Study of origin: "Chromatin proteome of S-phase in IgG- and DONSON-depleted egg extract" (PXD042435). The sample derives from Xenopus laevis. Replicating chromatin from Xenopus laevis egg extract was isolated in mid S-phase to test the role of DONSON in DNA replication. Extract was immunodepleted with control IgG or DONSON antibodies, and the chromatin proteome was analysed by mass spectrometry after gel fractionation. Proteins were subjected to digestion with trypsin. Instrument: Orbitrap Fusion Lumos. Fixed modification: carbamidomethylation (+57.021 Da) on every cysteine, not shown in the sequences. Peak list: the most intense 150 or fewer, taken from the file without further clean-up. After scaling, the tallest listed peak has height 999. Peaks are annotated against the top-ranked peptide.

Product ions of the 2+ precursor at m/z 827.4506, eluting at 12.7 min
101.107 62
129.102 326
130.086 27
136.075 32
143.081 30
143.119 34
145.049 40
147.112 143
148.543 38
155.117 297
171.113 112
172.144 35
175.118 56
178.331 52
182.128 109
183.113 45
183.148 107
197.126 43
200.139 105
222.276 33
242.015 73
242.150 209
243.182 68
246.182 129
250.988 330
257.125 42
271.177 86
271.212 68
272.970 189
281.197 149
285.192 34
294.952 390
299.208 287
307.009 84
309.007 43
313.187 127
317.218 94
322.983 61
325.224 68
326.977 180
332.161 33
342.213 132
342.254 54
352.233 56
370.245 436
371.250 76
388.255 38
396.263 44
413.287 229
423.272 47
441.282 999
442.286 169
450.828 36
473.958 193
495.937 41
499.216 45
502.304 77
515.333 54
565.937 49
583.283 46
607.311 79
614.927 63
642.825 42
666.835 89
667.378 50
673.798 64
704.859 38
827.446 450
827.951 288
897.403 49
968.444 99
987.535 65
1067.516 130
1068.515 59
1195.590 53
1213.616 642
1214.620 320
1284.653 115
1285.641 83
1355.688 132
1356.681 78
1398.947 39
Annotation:
147.11	y1
246.18	y2
317.22	y3
388.26	y4
1213.62	y12
607.31	y12++
1284.65	y13
642.83	y13++
1355.69	y14
200.14	b2
299.21	b3
370.25	b4
441.28	b5
667.38	b7
704.86	b15++
129.10	y1-H2O
130.09	y1-NH3
182.13	b2-H2O
183.11	b2-NH3
281.20	b3-H2O
352.23	b4-H2O
423.27	b5-H2O
101.11	a1
172.14	a2
271.21	a3
413.29	a5
827.45	precursor++
143.08	internal AA
143.12	internal AV-CO
171.11	internal AV
242.15	internal AVA
257.13	internal NAA
313.19	internal AVAA
583.28	internal PEGGNK
371.25	b4 13C
442.29	b5 13C
827.95	precursor++ 13C
1214.62	y12 13C
1356.68	y14 13C
Proposed peptide: KAVAAPEGGNKENAAVK - confident
Modified residues: none
Theoretical neutral mass: 1652.8846 Da
Error: +1.2 ppm
Share of listed intensity explained: 63%
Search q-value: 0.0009
Measured neutral mass: 1652.887 Da
Stretches of unproven order: K1-A2, P6-E7, G8-N13